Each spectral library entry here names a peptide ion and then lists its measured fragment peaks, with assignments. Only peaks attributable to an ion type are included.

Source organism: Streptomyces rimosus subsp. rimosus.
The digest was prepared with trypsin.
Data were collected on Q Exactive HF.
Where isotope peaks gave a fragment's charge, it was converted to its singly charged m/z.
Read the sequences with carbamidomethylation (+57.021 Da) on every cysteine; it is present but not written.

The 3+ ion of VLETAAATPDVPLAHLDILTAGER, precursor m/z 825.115
173.093=78 "int. TA"
175.119=90 "y1"
183.150=46 "int. PL-CO"
185.165=162 "a2"
197.129=43 "int. VP"
211.144=33 "int. PL"
213.088=122 "int. PD"
213.160=133 "b2"
226.120=38 "int. TAA-H2O"
243.134=38 "int. LE"
244.130=44 "int. TAA"
282.183=48 "int. PLA"
312.156=79 "int. PDV"
314.136=39 "int. TPD"
315.167=34 "y6-NH3^2+"
342.201=57 "b3"
496.276=42 "b5-H2O"
533.267=32 "y5"
646.355=65 "y6"
759.438=100 "y7"
874.465=113 "y8"
987.552=115 "y9"
1124.608=256 "y10"
1195.644=155 "y11"
1405.783=999 "y13"
1504.852=185 "y14"
1716.932=494 "y16"
1817.984=110 "y17"
1889.025=52 "y18"
Reliability: 0.99